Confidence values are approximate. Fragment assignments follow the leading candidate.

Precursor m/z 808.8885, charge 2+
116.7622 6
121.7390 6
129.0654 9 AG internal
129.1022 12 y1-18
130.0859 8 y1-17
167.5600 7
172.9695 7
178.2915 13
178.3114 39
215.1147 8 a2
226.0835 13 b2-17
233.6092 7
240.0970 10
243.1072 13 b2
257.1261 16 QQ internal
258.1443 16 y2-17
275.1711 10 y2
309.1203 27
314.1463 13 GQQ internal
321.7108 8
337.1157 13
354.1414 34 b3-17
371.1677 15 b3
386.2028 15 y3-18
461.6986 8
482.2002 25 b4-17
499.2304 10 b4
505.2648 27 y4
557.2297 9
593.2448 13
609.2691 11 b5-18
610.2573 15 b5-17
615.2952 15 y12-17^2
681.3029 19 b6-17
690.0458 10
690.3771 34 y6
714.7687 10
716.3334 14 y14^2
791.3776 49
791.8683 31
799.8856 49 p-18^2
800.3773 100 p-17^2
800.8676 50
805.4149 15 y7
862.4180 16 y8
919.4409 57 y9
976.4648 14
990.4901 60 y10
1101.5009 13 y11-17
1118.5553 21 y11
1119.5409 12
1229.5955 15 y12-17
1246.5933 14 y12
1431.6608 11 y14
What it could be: {"(+57.02)-QGQQQAGGDGKTEQK": "40%"}
Measured neutral mass: 1615.762 Da

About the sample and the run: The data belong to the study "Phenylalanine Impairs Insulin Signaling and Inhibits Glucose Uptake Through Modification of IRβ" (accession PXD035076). Source organism: Homo sapiens. Experimental condition: strain: HepG2; material: cells; genotype: ectopic expression of FLAG-tagged insulin receptor; extract: anti-FLAG immunoprecipitation of insulin receptor, on-bead trypsin digest. The sample was digested using trypsin. The mass spectrometer used was Orbitrap Fusion Lumos, with HCD as the fragmentation method.